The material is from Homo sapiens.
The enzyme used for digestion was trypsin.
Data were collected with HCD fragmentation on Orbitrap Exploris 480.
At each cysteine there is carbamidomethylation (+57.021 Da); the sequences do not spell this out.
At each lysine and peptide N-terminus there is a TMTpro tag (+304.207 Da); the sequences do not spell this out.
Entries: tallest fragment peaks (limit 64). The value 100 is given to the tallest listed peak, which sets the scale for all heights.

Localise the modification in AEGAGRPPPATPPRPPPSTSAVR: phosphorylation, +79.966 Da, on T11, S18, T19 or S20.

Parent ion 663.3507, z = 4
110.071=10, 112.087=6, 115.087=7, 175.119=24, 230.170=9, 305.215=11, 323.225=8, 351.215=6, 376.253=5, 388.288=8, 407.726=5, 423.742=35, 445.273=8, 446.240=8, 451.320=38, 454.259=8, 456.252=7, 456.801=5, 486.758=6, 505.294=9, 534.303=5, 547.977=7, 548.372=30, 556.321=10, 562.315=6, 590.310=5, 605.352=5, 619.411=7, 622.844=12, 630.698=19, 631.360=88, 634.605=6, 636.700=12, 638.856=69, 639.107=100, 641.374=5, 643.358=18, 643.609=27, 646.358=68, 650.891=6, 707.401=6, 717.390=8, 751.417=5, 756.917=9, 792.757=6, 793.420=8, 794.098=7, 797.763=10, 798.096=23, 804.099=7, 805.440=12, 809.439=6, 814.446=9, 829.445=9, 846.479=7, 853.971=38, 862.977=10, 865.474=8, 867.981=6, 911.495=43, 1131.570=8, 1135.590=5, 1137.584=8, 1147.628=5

T11 is the modified position, so the peptide reads AEGAGRPPPAT[Phospho]PPRPPPSTSAVR. With the modification on T11 there is a fit to y12++ at 631.360, y8+ at 814.446 and y9+ at 911.495; with it on S18 there is not. y12++ at 631.360, y8+ at 814.446 and y9+ at 911.495 will fit T11 but will not fit T19. Putting the modification on T11 matches y12++ at 631.360, y8+ at 814.446 and y9+ at 911.495; putting it on S20 does not.

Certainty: 99%
Peak labels: 112.087 = immonium R-NH3; 175.119 = y1+; 305.215 = cleaved tag; 351.215 = internal RPP; 376.253 = b1+; 407.726 = y8++; 423.742 = b6++; 456.252 = y9++; 505.294 = b2+; 534.303 = y10++; 562.315 = b3+; 622.844 = y12-NH3++; 631.360 = y12++; 638.856 = p-H3PO4++++; 639.107 = p-H3PO4++++ 13C; 646.358 = b11-H3PO4++; 717.390 = y7+; 756.917 = y15-H3PO4++; 805.440 = y16-H3PO4++; 814.446 = y8+; 829.445 = b6-NH3+; 846.479 = b6+; 853.971 = y17-H3PO4++; 911.495 = y9+; 1147.628 = y11-NH3+